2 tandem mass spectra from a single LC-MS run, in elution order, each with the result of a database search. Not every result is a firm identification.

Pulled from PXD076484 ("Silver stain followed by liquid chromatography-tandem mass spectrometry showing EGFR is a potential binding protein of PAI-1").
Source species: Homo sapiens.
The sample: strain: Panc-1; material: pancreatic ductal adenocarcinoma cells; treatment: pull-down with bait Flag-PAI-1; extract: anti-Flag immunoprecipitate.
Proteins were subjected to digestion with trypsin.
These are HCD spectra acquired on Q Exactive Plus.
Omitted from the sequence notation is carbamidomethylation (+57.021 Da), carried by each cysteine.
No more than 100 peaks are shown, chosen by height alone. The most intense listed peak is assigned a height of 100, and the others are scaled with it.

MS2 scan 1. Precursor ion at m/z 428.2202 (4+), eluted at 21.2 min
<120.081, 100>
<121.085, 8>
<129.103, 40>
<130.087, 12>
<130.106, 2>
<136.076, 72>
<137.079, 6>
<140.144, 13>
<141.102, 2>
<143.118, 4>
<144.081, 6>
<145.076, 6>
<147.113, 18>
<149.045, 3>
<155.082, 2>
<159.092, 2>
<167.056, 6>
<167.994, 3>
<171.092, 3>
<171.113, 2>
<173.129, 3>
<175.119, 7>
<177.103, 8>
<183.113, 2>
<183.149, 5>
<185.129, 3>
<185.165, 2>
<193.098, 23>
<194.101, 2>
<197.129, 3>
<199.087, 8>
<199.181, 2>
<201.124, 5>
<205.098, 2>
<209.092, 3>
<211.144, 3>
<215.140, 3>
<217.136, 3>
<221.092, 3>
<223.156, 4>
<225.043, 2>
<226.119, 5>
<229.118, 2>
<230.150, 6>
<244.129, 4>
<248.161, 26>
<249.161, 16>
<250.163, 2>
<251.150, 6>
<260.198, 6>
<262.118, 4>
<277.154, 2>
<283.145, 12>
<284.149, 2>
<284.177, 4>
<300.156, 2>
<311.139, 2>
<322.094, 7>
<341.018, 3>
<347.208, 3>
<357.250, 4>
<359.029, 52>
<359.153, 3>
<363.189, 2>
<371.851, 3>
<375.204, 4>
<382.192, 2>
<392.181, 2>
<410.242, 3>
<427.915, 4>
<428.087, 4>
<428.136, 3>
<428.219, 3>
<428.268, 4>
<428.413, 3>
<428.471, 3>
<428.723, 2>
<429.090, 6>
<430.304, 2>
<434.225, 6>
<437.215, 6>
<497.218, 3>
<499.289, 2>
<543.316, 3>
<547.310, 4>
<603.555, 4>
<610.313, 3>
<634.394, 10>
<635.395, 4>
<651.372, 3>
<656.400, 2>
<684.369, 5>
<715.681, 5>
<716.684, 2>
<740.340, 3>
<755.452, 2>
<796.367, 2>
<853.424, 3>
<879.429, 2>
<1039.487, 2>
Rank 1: FYIDKDMIHIADTK (almost certain, 99%)
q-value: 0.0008
Protein: Eukaryotic translation initiation factor 3 subunit L (EIF3L, Q9Y262)
Taxon: Homo sapiens
Labelled peaks: 147.113 y1, 248.161 y2, 363.189 y3, 434.225 y4, 547.310 y5, 684.369 y6, 311.139 b2, 129.103 y1-H2O, 130.087 y1-NH3, 230.150 y2-H2O, 283.145 a2, 428.219 prec++++, 300.156 int IAD, 382.192 int MIH, 392.181 int YID, 437.215 int HIAD, 497.218 int DMIH, 120.081 immonium F, 136.076 immonium Y, 121.085 immonium F M+1, 130.106 y1-H2O M+1, 137.079 immonium Y M+1, 284.149 a2 M+1, 428.471 prec++++ M+1, 428.723 prec++++ M+2

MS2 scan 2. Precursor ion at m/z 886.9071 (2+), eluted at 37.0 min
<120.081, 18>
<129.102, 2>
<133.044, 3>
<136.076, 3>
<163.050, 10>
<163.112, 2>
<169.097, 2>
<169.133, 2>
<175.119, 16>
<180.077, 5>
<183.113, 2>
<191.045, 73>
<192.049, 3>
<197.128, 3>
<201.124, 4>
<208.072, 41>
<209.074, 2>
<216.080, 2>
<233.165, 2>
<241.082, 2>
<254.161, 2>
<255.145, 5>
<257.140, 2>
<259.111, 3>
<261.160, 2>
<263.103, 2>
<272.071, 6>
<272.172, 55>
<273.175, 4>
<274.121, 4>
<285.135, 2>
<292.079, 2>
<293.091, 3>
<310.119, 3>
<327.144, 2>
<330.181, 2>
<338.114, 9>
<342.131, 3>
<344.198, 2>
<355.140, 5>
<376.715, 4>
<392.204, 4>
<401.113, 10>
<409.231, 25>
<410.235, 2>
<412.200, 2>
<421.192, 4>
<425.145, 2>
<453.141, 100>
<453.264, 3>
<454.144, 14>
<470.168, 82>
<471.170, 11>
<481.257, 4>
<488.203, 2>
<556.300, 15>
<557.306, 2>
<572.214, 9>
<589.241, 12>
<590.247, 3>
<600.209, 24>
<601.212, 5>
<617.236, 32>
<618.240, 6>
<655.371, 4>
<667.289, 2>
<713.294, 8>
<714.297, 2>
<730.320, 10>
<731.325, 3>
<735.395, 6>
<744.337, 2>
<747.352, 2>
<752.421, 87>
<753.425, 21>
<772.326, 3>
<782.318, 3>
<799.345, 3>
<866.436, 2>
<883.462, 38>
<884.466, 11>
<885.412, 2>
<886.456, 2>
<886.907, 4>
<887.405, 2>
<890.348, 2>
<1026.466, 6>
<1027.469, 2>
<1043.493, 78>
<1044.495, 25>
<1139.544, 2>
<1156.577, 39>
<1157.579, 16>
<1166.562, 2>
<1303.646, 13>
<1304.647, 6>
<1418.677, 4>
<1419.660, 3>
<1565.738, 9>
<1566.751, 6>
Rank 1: no reliable match